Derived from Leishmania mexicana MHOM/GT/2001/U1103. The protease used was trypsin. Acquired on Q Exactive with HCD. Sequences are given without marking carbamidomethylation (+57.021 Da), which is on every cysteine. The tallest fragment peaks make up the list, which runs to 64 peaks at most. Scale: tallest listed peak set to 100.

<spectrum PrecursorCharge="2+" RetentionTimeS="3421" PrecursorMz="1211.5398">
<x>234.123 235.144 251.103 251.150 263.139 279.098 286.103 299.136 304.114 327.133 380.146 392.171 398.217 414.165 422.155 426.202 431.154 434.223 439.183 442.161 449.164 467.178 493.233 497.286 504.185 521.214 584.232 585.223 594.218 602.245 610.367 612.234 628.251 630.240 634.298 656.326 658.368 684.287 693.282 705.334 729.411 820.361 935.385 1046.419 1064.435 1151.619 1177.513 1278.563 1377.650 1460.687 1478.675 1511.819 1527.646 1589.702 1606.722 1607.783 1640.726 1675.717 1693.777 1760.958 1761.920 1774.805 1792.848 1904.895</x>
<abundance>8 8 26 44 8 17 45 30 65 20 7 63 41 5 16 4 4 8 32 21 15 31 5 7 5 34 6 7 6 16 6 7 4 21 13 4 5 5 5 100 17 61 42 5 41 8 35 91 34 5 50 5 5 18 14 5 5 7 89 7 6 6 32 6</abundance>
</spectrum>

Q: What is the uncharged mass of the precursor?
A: Applying (m/z − 1.00728) × 2 yields 2421.065 Da.

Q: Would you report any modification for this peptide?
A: No.

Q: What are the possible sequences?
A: STDYYVSQTVTLEDDAIEGCR, probability 99%

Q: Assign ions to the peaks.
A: 392.171: y3 +GCR, 521.214: y4 +E, 634.298: y5 +I, 705.334: y6 +A, 820.361: y7 +D, 935.385: y8 +D, 1064.435: y9 +E, 1177.513: y10 +L, 1278.563: y11 +T, 1478.675: y13 +TV, 1606.722: y14 +Q, 1693.777: y15 +S, 1792.848: y16 +V, 304.114: b3 +STD, 467.178: b4 +Y, 630.240: b5 +Y, 504.185: y4-NH3, 1046.419: y9-H2O, 1589.702: y14-NH3, 286.103: b3-H2O, 449.164: b4-H2O, 612.234: b5-H2O, 439.183: a4, 602.245: a5, 235.144: int YV-CO, 251.103: int DY-CO, 263.139: int YV, 279.098: int DY, 327.133: int YY, 380.146: int TDY, 426.202: int YYV, 442.161: int DYY

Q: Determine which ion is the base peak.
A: Identity of m/z 705.334: y6 - the last 6 residues (AIEGCR), charge 1+.

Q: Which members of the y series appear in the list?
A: y3, y4, y5, y6, y7, y8, y9, y10, y11, y13, y14, y15 and y16.

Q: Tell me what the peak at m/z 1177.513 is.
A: mz=1177.513; ion=y10; description=the last 10 residues (LEDDAIEGCR), charge 1+

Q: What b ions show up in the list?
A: b3, b4 and b5.